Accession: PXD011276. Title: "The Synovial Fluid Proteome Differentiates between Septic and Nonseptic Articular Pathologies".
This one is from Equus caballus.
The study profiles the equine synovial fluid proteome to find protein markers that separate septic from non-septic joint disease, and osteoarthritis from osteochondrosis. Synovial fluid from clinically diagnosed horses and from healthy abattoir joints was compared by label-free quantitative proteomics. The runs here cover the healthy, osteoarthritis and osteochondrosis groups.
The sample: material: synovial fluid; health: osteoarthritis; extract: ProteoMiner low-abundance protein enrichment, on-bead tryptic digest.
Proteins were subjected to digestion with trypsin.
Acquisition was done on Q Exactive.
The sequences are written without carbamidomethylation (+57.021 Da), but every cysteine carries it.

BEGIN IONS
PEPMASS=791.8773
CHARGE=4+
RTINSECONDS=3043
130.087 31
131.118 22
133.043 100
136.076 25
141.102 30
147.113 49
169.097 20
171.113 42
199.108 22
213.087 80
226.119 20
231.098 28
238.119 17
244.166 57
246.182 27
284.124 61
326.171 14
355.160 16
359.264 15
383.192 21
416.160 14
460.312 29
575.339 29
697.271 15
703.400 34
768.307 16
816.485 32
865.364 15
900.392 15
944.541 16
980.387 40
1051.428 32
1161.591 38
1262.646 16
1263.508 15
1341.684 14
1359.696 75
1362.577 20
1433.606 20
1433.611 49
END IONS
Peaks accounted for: {"133.043": "immonium C(cam)", "213.087": "internal PD", "1359.696": "y12", "284.124": "b3", "1433.611": "b15", "147.113": "y1", "171.113": "internal LG", "1161.591": "y10", "703.400": "y6", "1051.428": "b11", "816.485": "y7", "130.087": "y1-NH3", "141.102": "a2", "575.339": "y5", "460.312": "y4", "246.182": "y2", "199.108": "internal PT", "383.192": "internal PDLG", "169.097": "b2", "355.160": "b4", "944.541": "y8", "1262.646": "y11", "865.364": "b9", "1263.508": "b13", "359.264": "y3", "326.171": "internal PDL", "1341.684": "y12-H2O", "416.160": "internal CPTG"}
Proposed peptide: APDAGGCVHADPDLGVLCPTGCQLQDTLVK, high
Theoretical neutral mass: 3163.4737 Da
Mass error: +2.0 ppm
Bond coverage: 18 of 29
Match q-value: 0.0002
From protein: Fibrinogen beta chain (FGB, F6PH38)
Species: Equus caballus
Precursor neutral mass: 3163.480 Da
Order not fixed by the main ion series: A1-P2, G5-H9, A10-D11, P12-D13, L14-G15, V16-C18, G21-C22